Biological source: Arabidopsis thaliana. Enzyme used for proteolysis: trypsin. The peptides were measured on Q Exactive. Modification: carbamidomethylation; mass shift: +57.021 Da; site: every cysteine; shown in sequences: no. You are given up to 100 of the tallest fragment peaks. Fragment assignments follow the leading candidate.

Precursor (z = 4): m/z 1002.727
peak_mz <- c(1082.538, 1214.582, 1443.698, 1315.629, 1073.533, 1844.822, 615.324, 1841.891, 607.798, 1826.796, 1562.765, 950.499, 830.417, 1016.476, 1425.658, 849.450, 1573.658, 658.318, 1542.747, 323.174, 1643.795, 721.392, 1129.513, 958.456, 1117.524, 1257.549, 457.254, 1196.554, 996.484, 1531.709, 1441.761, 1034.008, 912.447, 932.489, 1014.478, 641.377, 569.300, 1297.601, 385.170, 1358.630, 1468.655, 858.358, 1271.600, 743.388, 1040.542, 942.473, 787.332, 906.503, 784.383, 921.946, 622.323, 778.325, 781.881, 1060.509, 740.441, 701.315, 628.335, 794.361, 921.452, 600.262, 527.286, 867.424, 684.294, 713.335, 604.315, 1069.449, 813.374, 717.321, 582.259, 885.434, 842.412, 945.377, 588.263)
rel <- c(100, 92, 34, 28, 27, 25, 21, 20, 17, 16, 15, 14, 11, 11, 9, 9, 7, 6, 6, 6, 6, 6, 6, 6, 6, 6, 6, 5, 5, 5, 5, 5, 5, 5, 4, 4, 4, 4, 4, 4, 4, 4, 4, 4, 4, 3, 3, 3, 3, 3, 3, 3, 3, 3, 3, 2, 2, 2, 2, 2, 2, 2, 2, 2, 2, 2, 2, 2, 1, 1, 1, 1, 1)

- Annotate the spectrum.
  y6 (615.324) | y7 (743.388) | y8 (830.417) | y10 (1016.476) | y11 (1117.524) | y12 (1214.582) | y12++ (607.798) | y13 (1315.629) | y13++ (658.318) | y14 (1443.698) | y15 (1542.747) | y16 (1643.795) | y18 (1841.891) | y18++ (921.452) | y20++ (1034.008) | y21++ (1082.538) | b6 (569.300) | b8 (784.383) | b9 (885.434) | b10 (1014.478) | b11 (1129.513) | b12 (1257.549) | b13 (1358.630) | b17 (1844.822) | y8-NH3 (813.374) | y12-H2O (1196.554) | y13-H2O (1297.601) | y14-H2O (1425.658) | y14-H2O++ (713.335) | y18-H2O++ (912.447) | y21-H2O++ (1073.533) | b9-H2O (867.424) | b14-H2O (1468.655) | b17-H2O (1826.796) | int. PPQ (323.174) | int. PTTVQ (527.286) | int. PTGESQ (600.262) | int. PPQPTT (622.323) | int. PTTVQT (628.335) | y18++ isotope (921.946)

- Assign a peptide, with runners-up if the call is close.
  ALSPAESQTEDQTQTQEPPQPTTVQTPTGESQPNGTAR (almost certain)

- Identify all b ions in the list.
  b6, b8, b9, b10, b11, b12, b13 and b17.

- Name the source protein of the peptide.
  Sec-independent protein translocase protein TATB, chloroplastic (TATB, Q9XH75), residues 212 to 249.

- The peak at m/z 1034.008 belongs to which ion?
  The annotation at m/z 1034.008 is y20++, which stands for the last 20 residues (PQPTTVQTPTGESQPNGTAR), charge 2+.